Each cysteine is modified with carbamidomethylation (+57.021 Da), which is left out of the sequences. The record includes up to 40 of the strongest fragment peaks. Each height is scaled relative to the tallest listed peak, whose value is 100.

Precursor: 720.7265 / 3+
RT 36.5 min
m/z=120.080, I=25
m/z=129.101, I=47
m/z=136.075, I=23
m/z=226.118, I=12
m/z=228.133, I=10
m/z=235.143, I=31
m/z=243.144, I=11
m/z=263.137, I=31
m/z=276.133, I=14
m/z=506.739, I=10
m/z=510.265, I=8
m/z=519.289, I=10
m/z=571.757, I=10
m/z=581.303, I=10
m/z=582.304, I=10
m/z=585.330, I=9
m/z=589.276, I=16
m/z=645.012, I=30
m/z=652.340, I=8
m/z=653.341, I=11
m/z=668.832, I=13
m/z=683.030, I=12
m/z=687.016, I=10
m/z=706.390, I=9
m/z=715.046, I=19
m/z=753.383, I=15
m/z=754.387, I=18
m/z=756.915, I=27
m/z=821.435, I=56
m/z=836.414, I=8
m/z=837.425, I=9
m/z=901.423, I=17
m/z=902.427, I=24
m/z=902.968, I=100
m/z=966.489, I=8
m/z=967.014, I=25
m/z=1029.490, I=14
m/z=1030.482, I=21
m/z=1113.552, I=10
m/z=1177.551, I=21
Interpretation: LNKYETLELCRPVLAQGR (prob. 0.90)
Calculated mass: 2159.1521 Da
Mass error: +2.6 ppm
Share of listed intensity explained: 43%
Bonds covered: 7 of 17
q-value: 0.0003
Source protein: Probable clathrin heavy chain 1 (chc-1, P34574)
Residues: 425-442
Assigned peaks: imm(Y) (136.075), b2 (228.133), b4 (519.289), y10++ (585.330), y16+++ (645.012), y17+++ (683.030), y12++ (706.390), precursor-NH3+++ (715.046), y13++ (756.915), y14++ (821.435), y15++ (902.968), y16++ (967.014)

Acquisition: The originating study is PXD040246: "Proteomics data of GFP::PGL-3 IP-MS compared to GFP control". The sample analysed here came from Caenorhabditis elegans. Sample details: material: embryos; treatment: heat stress (26 °C); extract: GFP-Trap immunoprecipitation. Proteolysis was carried out with trypsin. The peptide ions were fragmented by HCD; the mass spectrometer was Orbitrap Exploris 480.